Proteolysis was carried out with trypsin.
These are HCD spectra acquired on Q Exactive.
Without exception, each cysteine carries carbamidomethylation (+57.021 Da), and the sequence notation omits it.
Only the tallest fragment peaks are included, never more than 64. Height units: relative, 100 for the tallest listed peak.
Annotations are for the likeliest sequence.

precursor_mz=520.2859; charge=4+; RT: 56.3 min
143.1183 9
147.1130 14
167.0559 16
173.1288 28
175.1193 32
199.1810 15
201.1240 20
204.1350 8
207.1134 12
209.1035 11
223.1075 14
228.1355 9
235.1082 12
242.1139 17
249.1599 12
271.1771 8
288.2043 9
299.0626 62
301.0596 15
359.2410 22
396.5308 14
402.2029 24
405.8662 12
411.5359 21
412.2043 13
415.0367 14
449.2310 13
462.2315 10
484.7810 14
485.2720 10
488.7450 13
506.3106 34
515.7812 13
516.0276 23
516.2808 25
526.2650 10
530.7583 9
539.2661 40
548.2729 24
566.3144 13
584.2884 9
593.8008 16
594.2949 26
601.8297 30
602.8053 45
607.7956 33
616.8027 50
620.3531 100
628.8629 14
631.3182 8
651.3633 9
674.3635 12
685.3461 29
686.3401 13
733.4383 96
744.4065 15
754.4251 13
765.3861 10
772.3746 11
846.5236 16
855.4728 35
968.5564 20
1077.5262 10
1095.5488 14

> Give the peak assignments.
175.1193 is y1, 228.1355 is int(LN), 271.1771 is y2-17, 288.2043 is y2, 359.2410 is y3, 411.5359 is b11^3+, 449.2310 is b12^3+, 462.2315 is b8^2+, 488.7450 is b9-18^2+, 506.3106 is y4, 515.7812 is precursor-18^4+, 516.0276 is precursor-17^4+, 516.2808 is precursor-17^4+ 13C, 539.2661 is b10-18^2+, 548.2729 is b10^2+, 607.7956 is b11-18^2+, 616.8027 is b11^2+, 620.3531 is y5, 628.8629 is y11^2+, 685.3461 is b6, 733.4383 is y6, 846.5236 is y7, 1077.5262 is b10-18, 1095.5488 is b10

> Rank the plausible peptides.
RPVMSNHTATHILNFALR
Estimated confidence: near certain

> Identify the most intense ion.
The ion y5 accounts for m/z 620.3531: the last 5 residues (NFALR), charge 1+.

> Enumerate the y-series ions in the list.
y1, y2, y3, y4, y5, y6, y7 and y11.